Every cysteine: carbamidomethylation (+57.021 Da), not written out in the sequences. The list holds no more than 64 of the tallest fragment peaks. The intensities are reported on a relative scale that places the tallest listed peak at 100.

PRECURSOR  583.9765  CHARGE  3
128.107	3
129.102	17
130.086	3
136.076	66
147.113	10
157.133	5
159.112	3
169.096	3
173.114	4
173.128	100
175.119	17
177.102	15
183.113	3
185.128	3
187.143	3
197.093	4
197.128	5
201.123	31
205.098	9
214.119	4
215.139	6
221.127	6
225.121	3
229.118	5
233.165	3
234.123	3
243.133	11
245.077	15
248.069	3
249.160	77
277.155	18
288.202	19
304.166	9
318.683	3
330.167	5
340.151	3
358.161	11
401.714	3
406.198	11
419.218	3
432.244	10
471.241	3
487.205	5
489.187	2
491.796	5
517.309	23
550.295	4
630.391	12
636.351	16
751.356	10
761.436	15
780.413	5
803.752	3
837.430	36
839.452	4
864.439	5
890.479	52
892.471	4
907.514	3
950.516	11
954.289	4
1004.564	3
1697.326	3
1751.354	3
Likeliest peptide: TVELDELLGGSPVQHR (prob. 0.90)
Modifications: none
Theoretical neutral mass: 1748.9057 Da
Precursor error: +1.1 ppm
Matched intensity: 33%
Bond coverage: 8 of 15
Source protein: HP domain-containing protein (TRIADDRAFT_29352, B3S5C5)
Measured neutral mass: 1748.908 Da
Order not fixed by the main ion series: L4-L7, G10-S11, P12-H15
What each peak is: a2 at 173.128; y1 at 175.119; b2-H2O at 183.113; b2 at 201.123; y5²⁺ at 318.683; b3 at 330.167; ELD-H2O internal at 340.151; ELD internal at 358.161; y8²⁺ at 419.218; LDEL internal at 471.241; ELDE internal at 487.205; y15³⁺ at 550.295; y5 at 636.351; y7 at 780.413; y8 at 837.430; y9 at 950.516
Probably mixed in: YIEMISAAIR (2+), giving b2 at 277.155; y2 at 288.202; b3 at 406.198; y5 at 517.309; y6 at 630.391; y7 at 761.436; y8 at 890.479

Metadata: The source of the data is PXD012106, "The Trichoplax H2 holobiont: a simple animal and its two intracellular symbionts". Origin (species): Trichoplax sp. H2. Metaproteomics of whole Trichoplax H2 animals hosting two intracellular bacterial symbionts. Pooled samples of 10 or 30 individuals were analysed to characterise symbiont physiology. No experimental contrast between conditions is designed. Digestion: trypsin. Fragmentation: HCD; instrument: Q Exactive.